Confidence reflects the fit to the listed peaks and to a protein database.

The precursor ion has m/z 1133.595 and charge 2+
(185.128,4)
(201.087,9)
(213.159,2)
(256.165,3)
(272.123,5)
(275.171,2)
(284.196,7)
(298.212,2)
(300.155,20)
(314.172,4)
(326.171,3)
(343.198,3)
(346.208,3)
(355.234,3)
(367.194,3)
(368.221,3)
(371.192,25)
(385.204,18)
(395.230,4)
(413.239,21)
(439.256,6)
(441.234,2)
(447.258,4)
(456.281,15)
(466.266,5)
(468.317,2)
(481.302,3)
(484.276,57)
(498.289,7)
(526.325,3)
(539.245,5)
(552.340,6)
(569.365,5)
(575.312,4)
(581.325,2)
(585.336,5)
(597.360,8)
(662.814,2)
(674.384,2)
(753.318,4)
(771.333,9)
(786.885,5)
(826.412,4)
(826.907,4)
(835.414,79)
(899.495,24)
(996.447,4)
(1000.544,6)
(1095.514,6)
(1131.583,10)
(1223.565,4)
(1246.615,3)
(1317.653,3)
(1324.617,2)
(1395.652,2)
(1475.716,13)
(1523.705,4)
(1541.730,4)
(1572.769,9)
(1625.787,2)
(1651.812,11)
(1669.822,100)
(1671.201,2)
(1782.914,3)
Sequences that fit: {"AEVIAIPPGTADMTPQVQTAQK": "near certain"}
Elemental formula: C98H164N26O33S; Calculated monoisotopic mass: 2265.1675 Da; Matched intensity: 75%; Bond coverage: 17 of 21; Protein: Branched-chain amino acid ABC transporter, amino acid-binding protein (FRAAL3527, Q0RJZ0); Protein's organism: Frankia alni; Measured neutral mass: 2265.175 Da
Ions assigned: IA internal = 185.128; b(2) = 201.087; VI internal = 213.159; y(2) = 275.171; VIA internal = 284.196; IAI internal = 298.212; b(3) = 300.155; y(3) = 346.208; b(4)-H2O = 395.230; b(4) = 413.239; y(4) = 447.258; a(5) = 456.281; b(5)-H2O = 466.266; b(5) = 484.276; PPGTAD internal = 539.245; a(6) = 569.365; y(5) = 575.312; b(6) = 597.360; y(6) = 674.384; y(15)²⁺ = 786.885; y(16)-H2O²⁺ = 826.412; y(16)-NH3²⁺ = 826.907; y(16)²⁺ = 835.414; y(8) = 899.495; y(9) = 1000.544; y(10) = 1131.583; y(11) = 1246.615; y(12) = 1317.653; y(14) = 1475.716; y(15) = 1572.769; y(16)-H2O = 1651.812; y(16) = 1669.822; y(17) = 1782.914

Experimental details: Species sampled: Frankia alni ACN14a. Experimental condition: strain: ACN14a. Cleavage enzyme: trypsin. Spectrometer: Q Exactive.